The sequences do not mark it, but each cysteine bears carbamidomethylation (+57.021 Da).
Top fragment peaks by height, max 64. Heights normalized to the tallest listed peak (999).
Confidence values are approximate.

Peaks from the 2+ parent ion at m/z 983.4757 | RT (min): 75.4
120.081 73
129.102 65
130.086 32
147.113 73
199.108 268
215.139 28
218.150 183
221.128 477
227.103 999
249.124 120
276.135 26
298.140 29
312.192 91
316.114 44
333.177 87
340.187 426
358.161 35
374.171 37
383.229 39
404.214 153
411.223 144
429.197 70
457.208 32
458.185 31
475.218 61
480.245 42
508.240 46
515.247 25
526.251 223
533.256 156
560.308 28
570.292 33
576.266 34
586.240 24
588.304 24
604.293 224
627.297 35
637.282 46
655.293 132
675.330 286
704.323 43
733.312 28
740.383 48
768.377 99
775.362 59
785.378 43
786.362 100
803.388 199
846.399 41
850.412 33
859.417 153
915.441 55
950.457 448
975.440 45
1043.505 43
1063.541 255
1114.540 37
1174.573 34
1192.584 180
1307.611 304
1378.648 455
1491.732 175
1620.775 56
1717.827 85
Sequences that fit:
* TFPEIADELFQAAEADAK (0.99)
Chemical formula: C88H132N20O31
Monoisotopic mass: 1964.9367 Da
Precursor error: +0.1 ppm
Matched intensity: 88%
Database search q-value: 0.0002
Matched peaks: 227.10 int PE, 221.13 a2, 1378.65 y13, 950.46 y9, 340.19 int PEI, 1307.61 y12, 675.33 y7, 199.11 int PE-CO, 1063.54 y10, 604.29 y6, 526.25 int PEIAD, 803.39 y8, 218.15 y2, 1192.58 y11, 1491.73 y14, 533.26 y5, 404.21 y4, 859.42 y16 2+, 411.22 int PEIA, 655.29 int PEIADE, 249.12 b2, 786.36 y8-NH3, 333.18 y3, 1717.83 y16, 120.08 imm(F), 147.11 y1, 429.20 int EIAD, 129.10 y1-H2O, 475.22 b4, 1620.78 y15, 316.11 int ADE, 785.38 y8-H2O, 374.17 int FPE, 358.16 int DEL, 1174.57 y11-H2O, 570.29 b5-H2O, 850.41 y16-H2O 2+, 457.21 b4-H2O, 130.09 y1-NH3, 560.31 a5, 276.14 int FQ, 515.25 y5-H2O, 588.30 b5

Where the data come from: Digestion protease: trypsin. Instrument: Orbitrap Exploris 480; fragmentation: HCD.